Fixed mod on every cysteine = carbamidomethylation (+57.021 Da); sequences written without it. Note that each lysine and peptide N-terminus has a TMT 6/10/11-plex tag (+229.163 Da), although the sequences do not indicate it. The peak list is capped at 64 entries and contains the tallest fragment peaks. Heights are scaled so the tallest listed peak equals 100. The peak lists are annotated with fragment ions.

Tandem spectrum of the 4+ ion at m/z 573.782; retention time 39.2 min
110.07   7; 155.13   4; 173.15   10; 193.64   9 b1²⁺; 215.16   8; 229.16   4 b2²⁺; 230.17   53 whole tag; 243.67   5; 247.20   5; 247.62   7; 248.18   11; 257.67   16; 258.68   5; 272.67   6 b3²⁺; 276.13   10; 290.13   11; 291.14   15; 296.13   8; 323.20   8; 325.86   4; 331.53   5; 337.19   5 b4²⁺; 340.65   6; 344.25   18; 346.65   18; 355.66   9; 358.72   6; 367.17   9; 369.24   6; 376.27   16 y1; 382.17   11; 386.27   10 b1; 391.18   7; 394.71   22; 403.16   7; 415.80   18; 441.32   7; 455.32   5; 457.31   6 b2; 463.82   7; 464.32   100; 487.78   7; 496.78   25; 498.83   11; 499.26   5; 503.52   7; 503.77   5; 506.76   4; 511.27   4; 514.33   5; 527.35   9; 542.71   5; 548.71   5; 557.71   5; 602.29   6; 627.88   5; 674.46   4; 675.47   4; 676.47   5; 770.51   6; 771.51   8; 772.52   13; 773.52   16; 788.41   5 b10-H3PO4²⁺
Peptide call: RASEM(ox)AS(ph)EKEY(ph)K, high, 85% or another sequence or form, very low, 15%
Calculated mass: 2291.0879 Da
Share of listed intensity explained: 17%
Cleavages seen: 5 of 11
Precursor neutral mass: 2291.099 Da

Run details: The sample under study is from Homo sapiens. Sample details: material: biliary tract cancer cells; strain: KKU-100; time: 15 min; extract: Fe(III)-IMAC phosphopeptide enrichment. The digesting enzyme was trypsin. Acquired on Q Exactive.